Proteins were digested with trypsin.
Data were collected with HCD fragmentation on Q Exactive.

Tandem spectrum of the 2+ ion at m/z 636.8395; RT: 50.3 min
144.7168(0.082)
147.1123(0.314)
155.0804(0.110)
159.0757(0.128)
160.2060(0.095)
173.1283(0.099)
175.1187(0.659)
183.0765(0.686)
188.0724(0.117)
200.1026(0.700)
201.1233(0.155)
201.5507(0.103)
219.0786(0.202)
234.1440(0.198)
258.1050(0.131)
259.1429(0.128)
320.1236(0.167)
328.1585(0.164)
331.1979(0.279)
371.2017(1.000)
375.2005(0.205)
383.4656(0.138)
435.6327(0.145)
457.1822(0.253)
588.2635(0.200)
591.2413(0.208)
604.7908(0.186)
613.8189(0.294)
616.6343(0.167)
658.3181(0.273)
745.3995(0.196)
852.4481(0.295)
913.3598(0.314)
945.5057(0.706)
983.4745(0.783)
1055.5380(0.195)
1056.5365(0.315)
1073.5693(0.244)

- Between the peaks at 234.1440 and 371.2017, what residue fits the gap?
  Delta = 137.0577; match: histidine (H) (residue mass 137.0589).

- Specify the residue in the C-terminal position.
  Lysine, K.

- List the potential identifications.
  AQQSLNFIHSK
Estimated confidence: 99%
Not ruled out: none

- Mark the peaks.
  371.2017	y3
945.5057	y8
200.1026	b2
183.0765	b2-NH3
1056.5365	y9-NH3
147.1123	y1
1073.5693	y9
375.2005	LNF internal
234.1440	y2
745.3995	y6
328.1585	b3
201.1233	SL internal
173.1283	SL-CO internal

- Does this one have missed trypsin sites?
  It has none.

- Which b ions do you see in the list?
  b2 and b3.